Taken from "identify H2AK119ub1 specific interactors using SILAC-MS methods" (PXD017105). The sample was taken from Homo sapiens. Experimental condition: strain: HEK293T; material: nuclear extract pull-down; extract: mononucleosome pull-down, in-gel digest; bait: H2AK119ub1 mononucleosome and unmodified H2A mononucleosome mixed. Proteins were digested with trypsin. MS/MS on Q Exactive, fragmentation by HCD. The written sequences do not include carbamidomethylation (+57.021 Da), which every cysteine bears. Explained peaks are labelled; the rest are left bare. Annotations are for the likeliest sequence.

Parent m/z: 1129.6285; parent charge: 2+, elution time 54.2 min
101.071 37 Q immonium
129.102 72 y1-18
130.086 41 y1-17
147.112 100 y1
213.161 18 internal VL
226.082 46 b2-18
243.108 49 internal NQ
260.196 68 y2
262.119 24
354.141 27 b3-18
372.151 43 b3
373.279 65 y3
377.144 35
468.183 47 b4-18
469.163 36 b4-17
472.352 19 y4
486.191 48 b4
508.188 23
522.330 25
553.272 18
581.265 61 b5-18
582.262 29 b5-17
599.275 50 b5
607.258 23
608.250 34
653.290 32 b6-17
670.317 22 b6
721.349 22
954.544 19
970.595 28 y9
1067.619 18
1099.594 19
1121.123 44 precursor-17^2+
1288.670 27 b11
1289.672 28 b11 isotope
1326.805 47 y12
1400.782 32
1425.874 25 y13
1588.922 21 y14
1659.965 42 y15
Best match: ENQNIAYVSLRPAQTTVLIK
Match confidence: 99%
Matched intensity: 80%
Cleavages seen: 11 of 19
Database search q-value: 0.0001
Species: Homo sapiens
Order not shown by the fragments: E1-Q3, S9-R11, P12-T16